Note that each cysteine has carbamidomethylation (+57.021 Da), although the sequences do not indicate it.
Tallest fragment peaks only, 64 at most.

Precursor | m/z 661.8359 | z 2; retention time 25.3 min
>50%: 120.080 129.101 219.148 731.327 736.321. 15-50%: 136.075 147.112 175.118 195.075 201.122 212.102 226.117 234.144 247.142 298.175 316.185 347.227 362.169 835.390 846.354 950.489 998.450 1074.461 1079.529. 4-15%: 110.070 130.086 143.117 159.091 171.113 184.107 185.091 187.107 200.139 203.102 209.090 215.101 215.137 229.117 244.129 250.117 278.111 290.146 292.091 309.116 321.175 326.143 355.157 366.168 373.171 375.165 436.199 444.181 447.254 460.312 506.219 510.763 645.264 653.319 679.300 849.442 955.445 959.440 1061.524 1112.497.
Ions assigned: {"175.118": "y1 +R", "849.442": "y7", "950.489": "y8 +T", "1079.529": "y9 +E", "244.129": "b2 +DK", "373.171": "b3 +E", "1061.524": "y9-H2O", "226.117": "b2-H2O", "355.157": "b3-H2O", "653.319": "prec-NH3(2+)", "120.080": "F immonium"}
Ranked matches:
* DKETGEEFVIR, strong, 90%
Calculated mass: 1321.6514 Da; Precursor error: +4.4 ppm; Backbone bonds with an ion: 4 of 10; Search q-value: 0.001; Order taken from the database: D1-K2, G5-I10
Further peaks fit a co-eluting peptide: NPNYVGGWDSSK, 2+, precursor 662.31. Ions: y1 147.112, b2 212.102, y2 234.144, y3 321.175, b3 326.143, y4 436.199, y6 679.300, y7 736.321, y8 835.390, y9 998.450, y10 1112.497

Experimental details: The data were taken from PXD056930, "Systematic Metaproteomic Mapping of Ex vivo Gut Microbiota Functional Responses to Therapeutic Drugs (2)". Conditions of this sample: organism: human gut metagenome; material: feces (ex vivo cultured gut microbiota). Cleaved with trypsin. Instrument: Orbitrap Exploris 480; fragmentation: HCD.